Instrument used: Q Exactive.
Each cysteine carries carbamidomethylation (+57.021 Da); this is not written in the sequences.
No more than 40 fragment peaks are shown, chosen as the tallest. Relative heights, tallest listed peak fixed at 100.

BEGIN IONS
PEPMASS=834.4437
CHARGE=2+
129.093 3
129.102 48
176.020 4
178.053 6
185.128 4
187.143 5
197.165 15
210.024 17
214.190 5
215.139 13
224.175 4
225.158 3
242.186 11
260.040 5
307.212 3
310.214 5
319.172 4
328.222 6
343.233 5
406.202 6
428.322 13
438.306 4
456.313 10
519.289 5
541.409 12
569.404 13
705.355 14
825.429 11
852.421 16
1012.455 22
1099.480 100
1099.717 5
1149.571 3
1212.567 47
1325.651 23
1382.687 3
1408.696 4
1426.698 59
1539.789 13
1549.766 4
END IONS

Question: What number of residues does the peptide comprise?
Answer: The peptide is 15 residues long.

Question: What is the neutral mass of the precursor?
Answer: The expression (m/z − 1.00728) × 2 evaluates to 1666.873 Da.

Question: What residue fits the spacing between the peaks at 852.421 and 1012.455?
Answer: Here the gap is 160.034, a match for cysteine (C) with carbamidomethylation with its residue mass of 160.031.

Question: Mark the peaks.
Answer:
187.14 → int. IT-CO
214.19 → a_2
215.14 → int. IT
224.18 → b_2-H2O
225.16 → b_2-NH3
242.19 → b_2
310.21 → int. ITL-H2O
319.17 → y_3
328.22 → int. ITL
343.23 → b_3
406.20 → y_4
428.32 → a_4
438.31 → b_4-H2O
456.31 → b_4
519.29 → y_5
541.41 → a_5
569.40 → b_5
705.36 → y_7
825.43 → precursor-H2O 2+
852.42 → y_8
1012.46 → y_9
1099.48 → y_10
1212.57 → y_11
1325.65 → y_12
1408.70 → y_13-H2O
1426.70 → y_13
1539.79 → y_14

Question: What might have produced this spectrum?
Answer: KITLISCFGEISGSR
Assignment confidence: 99%